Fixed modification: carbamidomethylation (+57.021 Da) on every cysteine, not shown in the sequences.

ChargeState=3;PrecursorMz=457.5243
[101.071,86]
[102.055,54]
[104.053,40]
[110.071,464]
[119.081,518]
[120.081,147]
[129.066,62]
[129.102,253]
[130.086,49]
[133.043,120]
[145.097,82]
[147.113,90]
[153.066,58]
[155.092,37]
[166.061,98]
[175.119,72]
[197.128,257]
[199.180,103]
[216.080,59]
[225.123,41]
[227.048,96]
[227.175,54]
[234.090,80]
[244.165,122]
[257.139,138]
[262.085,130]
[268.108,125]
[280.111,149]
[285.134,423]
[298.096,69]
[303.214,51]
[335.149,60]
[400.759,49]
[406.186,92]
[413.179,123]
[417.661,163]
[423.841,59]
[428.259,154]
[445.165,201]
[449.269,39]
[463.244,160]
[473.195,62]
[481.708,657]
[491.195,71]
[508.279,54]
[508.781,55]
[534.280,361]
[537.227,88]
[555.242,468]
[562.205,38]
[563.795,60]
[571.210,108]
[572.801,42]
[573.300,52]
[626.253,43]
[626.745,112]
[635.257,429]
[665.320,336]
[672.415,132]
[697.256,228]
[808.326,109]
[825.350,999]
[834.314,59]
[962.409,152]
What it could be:
1) TCFHCMACRK (confidence 0.99)
PTMs: only the fixed ones
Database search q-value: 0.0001
From protein: Cysteine and glycine-rich protein 3 (CSRP3, P50461)
Species: Homo sapiens
Observed mass: 1369.551 Da
Residues whose order the peaks leave open: none
Ions assigned:
- 104.053: immonium M
- 110.071: immonium H
- 120.081: immonium F
- 129.102: y1-H2O
- 130.086: y1-NH3
- 133.043: immonium C(cam)
- 147.113: y1
- 234.090: a2
- 257.139: FH-CO internal
- 262.085: b2
- 285.134: FH internal
- 298.096: HC internal
- 303.214: y2
- 413.179: y6(2+)
- 423.841: y9(3+)
- 445.165: CFH internal
- 463.244: y3
- 473.195: y7-NH3(2+)
- 481.708: y7(2+)
- 534.280: y4
- 555.242: y8(2+)
- 626.745: y9-NH3(2+)
- 635.257: y9(2+)
- 665.320: y5
- 808.326: y6-NH3
- 825.350: y6
- 962.409: y7

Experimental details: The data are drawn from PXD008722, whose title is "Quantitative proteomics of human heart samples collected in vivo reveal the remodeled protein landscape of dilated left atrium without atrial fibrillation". The analysed material came from Homo sapiens. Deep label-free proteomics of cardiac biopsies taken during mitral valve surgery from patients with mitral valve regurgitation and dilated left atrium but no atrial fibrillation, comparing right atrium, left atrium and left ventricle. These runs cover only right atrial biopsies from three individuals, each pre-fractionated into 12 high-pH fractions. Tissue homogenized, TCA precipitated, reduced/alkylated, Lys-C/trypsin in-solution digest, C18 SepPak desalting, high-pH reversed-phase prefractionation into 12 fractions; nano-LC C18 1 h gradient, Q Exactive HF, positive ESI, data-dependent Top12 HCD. The sample: material: right atrium biopsy; clinical group: mitral valve regurgitation; fraction: 9. Protein cleavage by trypsin. For these spectra the fragmentation method was HCD.